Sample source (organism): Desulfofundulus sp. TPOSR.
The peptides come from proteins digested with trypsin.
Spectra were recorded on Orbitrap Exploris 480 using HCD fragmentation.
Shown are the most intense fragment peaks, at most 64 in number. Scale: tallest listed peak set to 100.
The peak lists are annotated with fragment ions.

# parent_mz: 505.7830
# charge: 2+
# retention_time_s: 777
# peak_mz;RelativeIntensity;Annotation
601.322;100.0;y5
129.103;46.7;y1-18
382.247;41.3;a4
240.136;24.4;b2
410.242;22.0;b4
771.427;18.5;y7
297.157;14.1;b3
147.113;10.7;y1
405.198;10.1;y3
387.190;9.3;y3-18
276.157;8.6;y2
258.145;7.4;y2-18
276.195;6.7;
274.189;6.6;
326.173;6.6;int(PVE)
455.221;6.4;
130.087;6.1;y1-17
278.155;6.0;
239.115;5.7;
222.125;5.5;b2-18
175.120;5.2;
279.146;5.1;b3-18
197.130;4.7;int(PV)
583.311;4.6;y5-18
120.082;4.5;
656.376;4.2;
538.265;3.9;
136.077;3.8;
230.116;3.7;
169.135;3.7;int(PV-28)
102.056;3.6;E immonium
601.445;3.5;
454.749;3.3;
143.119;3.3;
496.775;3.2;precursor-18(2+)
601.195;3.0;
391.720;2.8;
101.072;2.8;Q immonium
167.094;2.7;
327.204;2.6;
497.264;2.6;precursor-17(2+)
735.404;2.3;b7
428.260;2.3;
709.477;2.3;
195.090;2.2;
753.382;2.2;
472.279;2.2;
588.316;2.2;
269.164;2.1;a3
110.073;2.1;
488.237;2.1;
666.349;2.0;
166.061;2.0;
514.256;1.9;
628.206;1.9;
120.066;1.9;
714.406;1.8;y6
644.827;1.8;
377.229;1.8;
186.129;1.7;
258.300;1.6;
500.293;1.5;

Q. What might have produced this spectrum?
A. [Gln->pyro-Glu]-QKGIPVEEK, 99%